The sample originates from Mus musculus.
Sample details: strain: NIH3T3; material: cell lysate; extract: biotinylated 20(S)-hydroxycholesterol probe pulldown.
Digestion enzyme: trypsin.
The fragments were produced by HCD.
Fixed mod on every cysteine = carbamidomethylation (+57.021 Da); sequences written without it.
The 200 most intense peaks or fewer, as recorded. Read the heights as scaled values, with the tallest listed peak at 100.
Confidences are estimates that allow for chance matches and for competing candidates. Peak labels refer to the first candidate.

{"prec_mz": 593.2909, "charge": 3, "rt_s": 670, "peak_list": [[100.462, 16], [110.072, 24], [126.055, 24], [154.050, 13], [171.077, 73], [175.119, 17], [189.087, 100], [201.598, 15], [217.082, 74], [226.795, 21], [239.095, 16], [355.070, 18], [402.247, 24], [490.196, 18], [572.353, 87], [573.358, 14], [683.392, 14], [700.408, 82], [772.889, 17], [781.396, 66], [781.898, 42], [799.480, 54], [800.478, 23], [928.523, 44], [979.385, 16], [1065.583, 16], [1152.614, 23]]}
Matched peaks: 110.072 [Imm-H], 175.119 [y1], 189.087 [a2], 217.082 [b2], 402.247 [y3], 490.196 [b9^2+], 572.353 [y5], 573.358 [y5 13C], 700.408 [y6], 772.889 [y14-NH3^2+], 781.396 [y14^2+], 781.898 [y14^2+ 13C], 799.480 [y7], 800.478 [y7 13C], 928.523 [y8], 979.385 [b9], 1065.583 [y9], 1152.614 [y10]
Putative IDs:
- SESGQHSHEVQGLLNR (0.99)
Chemical formula: C72H116N26O27; Mass error: +0.3 ppm; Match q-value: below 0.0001; Protein: UL16 binding protein 1 (Ulbp1, Q8HWA3); Protein's organism: Mus musculus; Precursor neutral mass: 1776.851 Da; Order taken from the database: S1-E2, S3-H6, G12-L13, L14-N15